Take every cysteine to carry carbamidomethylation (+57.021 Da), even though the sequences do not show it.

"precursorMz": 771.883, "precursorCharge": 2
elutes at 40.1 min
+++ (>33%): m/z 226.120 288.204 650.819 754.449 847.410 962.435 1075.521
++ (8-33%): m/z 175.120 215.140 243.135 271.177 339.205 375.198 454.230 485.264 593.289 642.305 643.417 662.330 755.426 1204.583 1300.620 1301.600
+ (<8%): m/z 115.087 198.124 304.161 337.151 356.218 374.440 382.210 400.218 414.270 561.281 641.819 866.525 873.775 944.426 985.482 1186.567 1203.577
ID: LEPQIDGQTWAER
Chance of being right: 99%
Modifications: none
Matched intensity: 73%
Bond coverage: 10 of 12
Protein's organism: Homo sapiens
Stretches of unproven order: L1-E2, G7-Q8
Ions assigned: y11²⁺ = 650.819 | y9 = 1075.521 | internal PQ = 226.120 | y8 = 962.435 | y7 = 847.410 | y1 = 175.120 | y11-NH3²⁺ = 642.305 | y11 = 1300.620 | b2 = 243.135 | internal PQI = 339.205 | a2 = 215.140 | y5 = 662.330 | internal PQID = 454.230 | y10-H2O²⁺ = 593.289 | y3 = 375.198 | internal PQ-CO = 198.124 | y4 = 561.281 | y10 = 1203.577 | y11-H2O²⁺ = 641.819 | y8-H2O = 944.426 | y2 = 304.161

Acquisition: The sample material stems from Homo sapiens. The fragments were produced by HCD.